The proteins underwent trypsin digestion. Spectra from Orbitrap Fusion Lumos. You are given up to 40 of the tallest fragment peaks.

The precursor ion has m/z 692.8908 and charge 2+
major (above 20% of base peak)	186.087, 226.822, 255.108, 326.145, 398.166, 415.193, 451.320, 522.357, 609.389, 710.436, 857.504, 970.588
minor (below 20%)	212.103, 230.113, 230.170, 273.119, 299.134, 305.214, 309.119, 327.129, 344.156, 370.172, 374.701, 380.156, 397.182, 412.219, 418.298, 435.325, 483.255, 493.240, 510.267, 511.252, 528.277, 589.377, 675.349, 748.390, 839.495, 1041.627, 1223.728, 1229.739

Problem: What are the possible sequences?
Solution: NASAALFTSAK[+304.2071] (confidence 99%)

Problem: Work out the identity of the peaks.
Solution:
451.320 → y1
522.357 → y2
609.389 → y3
710.436 → y4
857.504 → y5
970.588 → y6
1041.627 → y7
186.087 → b2
273.119 → b3
344.156 → b4
415.193 → b5
528.277 → b6
675.349 → b7
839.495 → y5-H2O
255.108 → b3-H2O
326.145 → b4-H2O
327.129 → b4-NH3
397.182 → b5-H2O
398.166 → b5-NH3
510.267 → b6-H2O
511.252 → b6-NH3
212.103 → ASA-H2O internal
230.113 → ASA internal
305.214 → whole tag

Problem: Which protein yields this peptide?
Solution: Succinate dehydrogenase subunit B (sdhB, Q6MRP9), residues 176 to 186.

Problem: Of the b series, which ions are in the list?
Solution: b2, b3, b4, b5, b6 and b7.